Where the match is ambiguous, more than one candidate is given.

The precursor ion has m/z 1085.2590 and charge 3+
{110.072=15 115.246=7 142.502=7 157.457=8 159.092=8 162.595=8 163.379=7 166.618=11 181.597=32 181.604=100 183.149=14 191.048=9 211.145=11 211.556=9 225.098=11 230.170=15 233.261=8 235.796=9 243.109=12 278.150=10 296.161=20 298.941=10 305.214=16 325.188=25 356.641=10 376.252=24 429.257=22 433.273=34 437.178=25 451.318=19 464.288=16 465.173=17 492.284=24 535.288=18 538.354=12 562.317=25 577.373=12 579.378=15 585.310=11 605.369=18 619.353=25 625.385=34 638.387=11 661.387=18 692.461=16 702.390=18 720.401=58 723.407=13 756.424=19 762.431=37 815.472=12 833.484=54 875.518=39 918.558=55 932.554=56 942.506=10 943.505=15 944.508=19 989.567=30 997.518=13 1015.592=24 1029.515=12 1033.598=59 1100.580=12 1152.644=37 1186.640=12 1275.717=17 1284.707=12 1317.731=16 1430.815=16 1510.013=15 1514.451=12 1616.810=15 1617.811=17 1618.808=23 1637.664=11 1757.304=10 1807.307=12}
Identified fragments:
110.072,Imm-H
159.092,Imm-W
278.150,TPP-H2O internal
296.161,TPP internal
305.214,whole tag
376.252,b1
433.273,b2
451.318,y1
465.173,PDDH internal
492.284,PPTPV internal
538.354,y2
605.369,PPTPVI internal
619.353,b3
625.385,y3
702.390,b4-H2O
720.401,b4
756.424,y4
815.472,b5-H2O
833.484,b5
932.554,b6
942.506,y5
1015.592,b7-H2O
1033.598,b7
1152.644,y7
1616.810,y11
1617.811,y11 isotope
1618.808,y11 2nd isotope
Suggested sequence: [TMTpro]-AGWTIVTPPTPVIPDDHPLWMSSK[TMTpro] - 99%
Modifications: a TMTpro tag on the N-terminus and a TMTpro tag on K24
Molecular formula: C139[13C]14H235N31[15N]4O40S
Monoisotopic mass: 3252.7502 Da
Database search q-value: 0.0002
Protein match: Glycine amidinotransferase, mitochondrial (Gatm, Q9D964)
Protein positions: 333-356
Protein's organism: Mus musculus
Order not fixed by the main ion series: P8-I13, P14-H17, P18-L19

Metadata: The sample is from Mus musculus. Sample details: multiplex: pooled TMTpro-16plex channels of mixed experimental conditions. Proteins were subjected to digestion with trypsin. Fragmentation was carried out by HCD, with Orbitrap Eclipse as the instrument.